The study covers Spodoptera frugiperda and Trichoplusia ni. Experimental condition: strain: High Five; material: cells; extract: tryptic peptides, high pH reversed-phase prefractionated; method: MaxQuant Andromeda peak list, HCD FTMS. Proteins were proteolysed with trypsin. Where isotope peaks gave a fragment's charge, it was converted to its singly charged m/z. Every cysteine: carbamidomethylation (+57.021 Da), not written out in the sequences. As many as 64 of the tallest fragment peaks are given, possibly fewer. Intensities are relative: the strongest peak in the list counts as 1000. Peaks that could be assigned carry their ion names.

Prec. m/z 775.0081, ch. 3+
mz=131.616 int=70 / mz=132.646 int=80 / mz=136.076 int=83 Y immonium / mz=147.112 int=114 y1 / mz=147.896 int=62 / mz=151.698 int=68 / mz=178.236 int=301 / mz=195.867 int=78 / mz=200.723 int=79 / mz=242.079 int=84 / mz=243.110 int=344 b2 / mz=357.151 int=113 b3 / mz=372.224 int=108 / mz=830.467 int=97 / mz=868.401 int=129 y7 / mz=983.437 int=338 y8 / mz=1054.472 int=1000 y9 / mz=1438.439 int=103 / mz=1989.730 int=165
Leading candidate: NQNYYGSQNSIADDINDTYK
Conf.: 0.90
Modifications: none | Elemental formula: C98H143N27O39 | Calculated mass: 2322.0036 Da | Error: -0.5 ppm | Backbone bonds with an ion: 6 of 19 | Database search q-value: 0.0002 | Species: Trichoplusia ni | Observed mass: 2322.002 Da | Order taken from the database: N1-Q2, Y4-I11, D14-Y19